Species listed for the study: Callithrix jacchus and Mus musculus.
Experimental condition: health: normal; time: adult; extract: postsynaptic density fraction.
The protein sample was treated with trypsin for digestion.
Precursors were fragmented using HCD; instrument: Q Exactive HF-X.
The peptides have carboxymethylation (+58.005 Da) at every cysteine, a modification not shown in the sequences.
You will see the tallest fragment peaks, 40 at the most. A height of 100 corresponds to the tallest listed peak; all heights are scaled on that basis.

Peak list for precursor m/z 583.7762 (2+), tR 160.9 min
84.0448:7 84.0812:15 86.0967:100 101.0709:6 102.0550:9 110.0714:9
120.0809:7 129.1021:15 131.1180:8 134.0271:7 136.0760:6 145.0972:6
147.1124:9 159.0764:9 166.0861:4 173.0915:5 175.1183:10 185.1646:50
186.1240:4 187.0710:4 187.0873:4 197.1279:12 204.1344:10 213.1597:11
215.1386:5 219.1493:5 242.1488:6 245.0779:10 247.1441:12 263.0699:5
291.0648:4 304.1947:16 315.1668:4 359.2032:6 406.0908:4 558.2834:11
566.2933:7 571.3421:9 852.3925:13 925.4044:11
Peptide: LQCELYPSR (confidence 40%) or KGKDSSCAQGK (confidence 20%)
More than one sequence is compatible with the scan.
Peak annotations under the best match: y1 = 175.1183 | y3 = 359.2032 | y7 = 925.4044 | b2 = 242.1488 | imm(E-H2O) = 84.0448 | imm(L/I) = 86.0967 | imm(Q) = 101.0709 | imm(E) = 102.0550 | imm(Y) = 136.0760